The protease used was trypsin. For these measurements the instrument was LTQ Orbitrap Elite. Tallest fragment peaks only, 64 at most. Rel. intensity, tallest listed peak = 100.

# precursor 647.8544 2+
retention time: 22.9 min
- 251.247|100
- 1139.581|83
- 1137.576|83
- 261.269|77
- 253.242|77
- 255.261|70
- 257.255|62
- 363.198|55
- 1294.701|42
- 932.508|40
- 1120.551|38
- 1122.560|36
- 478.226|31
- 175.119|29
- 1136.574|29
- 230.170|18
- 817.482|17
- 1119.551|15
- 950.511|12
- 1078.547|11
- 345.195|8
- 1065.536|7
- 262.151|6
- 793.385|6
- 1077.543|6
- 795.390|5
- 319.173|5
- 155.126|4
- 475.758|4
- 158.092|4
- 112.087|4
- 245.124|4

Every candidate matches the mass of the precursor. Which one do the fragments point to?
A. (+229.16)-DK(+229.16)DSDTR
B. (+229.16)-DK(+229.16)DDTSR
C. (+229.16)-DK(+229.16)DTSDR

Answer: B
How many b and y ions match? 6 for A, 9 for B and 6 for C.

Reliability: very strong, 98%
Peak assignments:
112.087: imm R-NH3
158.092: y1-NH3
175.119: y1
230.170: tag ion
245.124: y2-NH3
262.151: y2
345.195: b1
363.198: y3
475.758: y6++
478.226: y4
817.482: b3
932.508: b4
950.511: y6
1294.701: parent